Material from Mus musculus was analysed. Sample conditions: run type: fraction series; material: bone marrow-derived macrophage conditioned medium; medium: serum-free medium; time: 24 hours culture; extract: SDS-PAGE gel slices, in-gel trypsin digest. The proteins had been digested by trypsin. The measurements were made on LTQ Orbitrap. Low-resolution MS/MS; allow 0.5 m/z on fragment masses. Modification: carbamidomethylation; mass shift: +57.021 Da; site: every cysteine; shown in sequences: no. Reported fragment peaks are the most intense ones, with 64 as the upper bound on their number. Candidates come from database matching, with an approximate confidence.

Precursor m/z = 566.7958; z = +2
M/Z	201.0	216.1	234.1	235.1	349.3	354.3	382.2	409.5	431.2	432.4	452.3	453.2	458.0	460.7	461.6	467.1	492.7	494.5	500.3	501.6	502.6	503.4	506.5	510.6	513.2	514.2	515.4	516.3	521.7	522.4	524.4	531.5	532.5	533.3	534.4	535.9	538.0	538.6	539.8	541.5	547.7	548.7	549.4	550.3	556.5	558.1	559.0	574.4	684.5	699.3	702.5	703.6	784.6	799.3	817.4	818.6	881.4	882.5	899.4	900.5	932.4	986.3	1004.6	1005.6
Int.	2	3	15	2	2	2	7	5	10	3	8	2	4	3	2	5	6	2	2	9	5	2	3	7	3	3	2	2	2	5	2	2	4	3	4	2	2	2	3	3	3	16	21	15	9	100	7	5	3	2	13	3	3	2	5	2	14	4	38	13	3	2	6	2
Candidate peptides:
  LSDDKPKDSK (0.99)
Modified residues: none
Calculated monoisotopic mass: 1131.5772 Da
Precursor error: -0.1 ppm
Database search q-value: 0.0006
From protein: Peptidyl-prolyl cis-trans isomerase FKBP3 (Fkbp3, Q62446)
Neutral mass: 1131.577 Da
Order taken from the database: L1-S2, P6-K7, S9-K10
Peaks accounted for: 216.1 y_2-H2O | 234.1 y_2 | 431.2 b_4 | 432.4 b_4 isotope | 558.1 prec-H2O++ | 574.4 y_5 | 684.5 y_6-H2O | 702.5 y_6 | 703.6 y_6 isotope | 784.6 b_7 | 817.4 y_7 | 818.6 y_7 isotope | 881.4 b_8-H2O | 899.4 b_8 | 900.5 b_8 isotope | 932.4 y_8